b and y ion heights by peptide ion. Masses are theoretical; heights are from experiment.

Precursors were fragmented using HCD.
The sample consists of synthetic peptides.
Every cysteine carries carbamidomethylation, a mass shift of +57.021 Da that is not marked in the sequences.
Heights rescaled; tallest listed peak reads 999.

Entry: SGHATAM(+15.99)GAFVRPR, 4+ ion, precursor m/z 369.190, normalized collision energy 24
175.12	20	y1
227.61	10	b5 2+
263.12	10	b6 2+
264.17	20	y4 2+
272.17	40	y2
282.12	40	b3
317.17	200	y8 3+
336.64	10	b7 2+
337.71	120	y5 2+
340.85	10	y9 3+
353.16	30	b4
373.23	70	y6 2+
401.74	999	y7 2+
454.20	60	b5
462.91	20	y13 3+
475.26	300	y8 2+
510.77	30	y9 2+
525.24	160	b6

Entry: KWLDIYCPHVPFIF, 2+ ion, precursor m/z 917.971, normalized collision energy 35
166.09	184	y1
279.17	618	y2
315.18	224	b2
426.24	79	y3
428.27	316	b3
523.29	763	y4
543.29	329	b4
607.29	999	b9 2+
622.36	118	y5
656.38	250	b5
656.83	329	b10 2+
778.89	184	b12 2+
819.44	237	b6
856.47	158	y7
979.47	487	b7
1016.50	66	y8
1076.52	105	b8
1179.57	53	y9
1213.58	316	b9
1312.65	500	b10
1407.68	53	y11

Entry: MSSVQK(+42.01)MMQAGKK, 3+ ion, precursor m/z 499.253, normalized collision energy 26
147.11	30	y1
219.08	60	b2
275.21	10	y2
332.23	20	y3
352.18	20	b6 2+
403.27	40	y4
482.26	30	y8 2+
531.32	40	y5
533.24	10	b5
546.29	120	y9 2+
595.82	90	y10 2+
639.34	430	y11 2+
662.37	90	y6
682.85	999	y12 2+
703.34	30	b6
793.41	80	y7
834.38	10	b7
963.51	60	y8
1091.57	30	y9

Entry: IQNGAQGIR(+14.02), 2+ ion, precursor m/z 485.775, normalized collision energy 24
189.13	40	y1
242.15	400	b2
302.22	10	y2
356.19	50	b3
359.24	80	y3
365.20	10	y7 2+
413.21	10	b4
429.23	200	y8 2+
484.25	10	b5
487.30	80	y4
558.34	50	y5
615.36	180	y6
729.40	999	y7
857.46	50	y8

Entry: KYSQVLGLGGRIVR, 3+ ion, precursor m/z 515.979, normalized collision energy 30
175.12	70	y1
292.17	60	b2
414.26	40	y8 2+
470.81	110	y9 2+
520.34	110	y10 2+
584.37	120	y11 2+
606.32	20	b5
627.89	999	y12 2+
709.42	929	y13 2+

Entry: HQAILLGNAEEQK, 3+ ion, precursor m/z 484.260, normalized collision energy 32
147.11	60	y1
225.63	20	b4 2+
266.12	240	b2
267.13	20	y4 2+
275.17	120	y2
282.17	20	b5 2+
337.16	240	b3
338.71	20	b6 2+
359.67	10	y6 2+
404.21	100	y3
444.72	10	y8 2+
450.25	789	b4
459.76	30	b9 2+
533.26	170	y4
563.33	999	b5
604.29	220	y5
676.41	80	b6
718.34	180	y6
733.44	80	b7
775.36	589	y7
847.48	30	b8
888.44	120	y8